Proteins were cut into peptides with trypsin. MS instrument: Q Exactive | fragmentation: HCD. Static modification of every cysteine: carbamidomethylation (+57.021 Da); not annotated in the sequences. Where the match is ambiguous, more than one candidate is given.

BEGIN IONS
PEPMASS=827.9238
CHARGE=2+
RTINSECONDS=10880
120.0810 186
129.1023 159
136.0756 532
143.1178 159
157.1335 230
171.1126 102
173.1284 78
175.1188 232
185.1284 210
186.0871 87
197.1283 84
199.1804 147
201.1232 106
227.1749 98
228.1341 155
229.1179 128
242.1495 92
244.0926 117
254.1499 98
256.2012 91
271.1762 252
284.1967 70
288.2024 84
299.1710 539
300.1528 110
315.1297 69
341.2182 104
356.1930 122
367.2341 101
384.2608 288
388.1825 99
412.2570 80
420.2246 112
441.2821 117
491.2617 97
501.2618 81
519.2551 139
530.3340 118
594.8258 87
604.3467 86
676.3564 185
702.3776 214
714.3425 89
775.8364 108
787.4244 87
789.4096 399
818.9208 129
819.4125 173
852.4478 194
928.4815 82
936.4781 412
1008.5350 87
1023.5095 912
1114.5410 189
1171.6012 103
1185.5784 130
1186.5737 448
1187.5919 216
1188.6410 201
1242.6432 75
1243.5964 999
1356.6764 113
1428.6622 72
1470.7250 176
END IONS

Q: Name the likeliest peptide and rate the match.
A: IAGGLGYSFSGDELLR - 99%

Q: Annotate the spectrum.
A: 120.0810: F immonium, 136.0756: Y immonium, 143.1178: int. GL-28, 157.1335: a2, 171.1126: int. GL, 175.1188: y1, 185.1284: b2, 186.0871: int. AGG, 199.1804: int. LL-28, 227.1749: int. LL, 228.1341: int. GGL, 242.1495: b3, 271.1762: y2-17, 288.2024: y2, 299.1710: b4, 384.2608: y3-17, 412.2570: b5, 530.3340: y4, 702.3776: y6, 789.4096: y7, 818.9208: precursor-18^2+, 819.4125: precursor-17^2+, 936.4781: y8, 1023.5095: y9, 1186.5737: y10, 1243.5964: y11, 1356.6764: y12, 1470.7250: y14

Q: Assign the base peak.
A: You are looking at y11 at m/z 1243.5964, which corresponds to the last 11 residues (GYSFSGDELLR), charge 1+.

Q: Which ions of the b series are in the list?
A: b2, b3, b4 and b5.